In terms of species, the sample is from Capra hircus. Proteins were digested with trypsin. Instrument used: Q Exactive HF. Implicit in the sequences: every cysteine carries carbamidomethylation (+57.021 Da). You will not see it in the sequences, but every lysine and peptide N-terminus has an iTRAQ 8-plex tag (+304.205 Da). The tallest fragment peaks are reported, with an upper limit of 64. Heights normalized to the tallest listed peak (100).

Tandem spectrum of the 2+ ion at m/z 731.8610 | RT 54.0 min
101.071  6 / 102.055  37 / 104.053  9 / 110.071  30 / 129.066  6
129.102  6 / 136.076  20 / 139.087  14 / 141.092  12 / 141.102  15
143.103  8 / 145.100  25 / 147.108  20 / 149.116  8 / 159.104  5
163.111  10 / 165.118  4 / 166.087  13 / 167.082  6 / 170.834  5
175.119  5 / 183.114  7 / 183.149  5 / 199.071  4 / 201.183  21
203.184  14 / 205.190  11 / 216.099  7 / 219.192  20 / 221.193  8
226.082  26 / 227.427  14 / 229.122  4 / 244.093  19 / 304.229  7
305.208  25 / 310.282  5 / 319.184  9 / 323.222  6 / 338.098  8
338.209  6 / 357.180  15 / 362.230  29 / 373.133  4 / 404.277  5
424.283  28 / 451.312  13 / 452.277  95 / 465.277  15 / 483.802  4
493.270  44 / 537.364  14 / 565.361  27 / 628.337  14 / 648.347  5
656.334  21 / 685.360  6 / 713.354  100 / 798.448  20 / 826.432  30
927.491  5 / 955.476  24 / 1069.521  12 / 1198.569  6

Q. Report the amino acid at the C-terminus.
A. F (phenylalanine).

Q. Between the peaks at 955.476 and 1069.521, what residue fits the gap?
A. The two peaks differ by 114.045; this matches asparagine (N), residue mass 114.043.

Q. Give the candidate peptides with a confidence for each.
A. GMYGIENEVF
Probability correct: 99%

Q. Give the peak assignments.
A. 102.06 immonium E | 104.05 immonium M | 136.08 immonium Y | 166.09 y1+ | 305.21 intact tag | 362.23 b1+ | 373.13 int(ENE) | 465.28 a2+ | 493.27 b2+ | 628.34 a3+ | 656.33 b3+ | 685.36 a4+ | 713.35 b4+ | 798.45 a5+ | 826.43 b5+ | 955.48 b6+ | 1069.52 b7+ | 1198.57 b8+

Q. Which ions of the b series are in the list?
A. b1, b2, b3, b4, b5, b6, b7 and b8.

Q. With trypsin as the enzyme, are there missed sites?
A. Missed sites: 0.